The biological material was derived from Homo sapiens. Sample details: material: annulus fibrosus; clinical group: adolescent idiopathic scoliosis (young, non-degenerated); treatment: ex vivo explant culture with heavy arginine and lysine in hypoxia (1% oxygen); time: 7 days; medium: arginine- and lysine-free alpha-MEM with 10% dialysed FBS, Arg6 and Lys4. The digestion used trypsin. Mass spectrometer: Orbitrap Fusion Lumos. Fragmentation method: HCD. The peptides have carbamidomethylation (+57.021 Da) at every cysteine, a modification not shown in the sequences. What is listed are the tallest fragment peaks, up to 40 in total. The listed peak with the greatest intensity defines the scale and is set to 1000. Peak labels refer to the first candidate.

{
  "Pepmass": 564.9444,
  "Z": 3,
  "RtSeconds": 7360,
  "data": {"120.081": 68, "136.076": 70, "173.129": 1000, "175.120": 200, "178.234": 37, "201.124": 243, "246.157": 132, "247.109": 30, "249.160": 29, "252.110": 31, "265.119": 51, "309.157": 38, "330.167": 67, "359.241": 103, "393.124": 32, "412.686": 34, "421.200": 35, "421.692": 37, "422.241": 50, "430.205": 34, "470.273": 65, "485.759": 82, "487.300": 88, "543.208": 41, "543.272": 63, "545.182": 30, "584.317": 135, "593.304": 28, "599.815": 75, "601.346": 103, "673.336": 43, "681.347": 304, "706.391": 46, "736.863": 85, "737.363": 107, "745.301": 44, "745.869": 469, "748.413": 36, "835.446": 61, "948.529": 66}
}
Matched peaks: 120.081 (F immonium), 136.076 (Y immonium), 173.129 (a2), 175.120 (y1), 201.124 (b2), 246.157 (y2), 330.167 (b3), 359.241 (y3), 470.273 (y4-NH3), 487.300 (y4), 545.182 (EYLD[Cation:Al] internal), 584.317 (y5-NH3), 601.346 (y5), 673.336 (y11-H2O(2+)), 745.301 (b6), 748.413 (y6), 835.446 (y7), 948.529 (y8)
Call: SLEYLDLSFNQIAR, carrying an aluminium ion in place of three protons (+23.958 Da) at an undetermined site, probability 0.90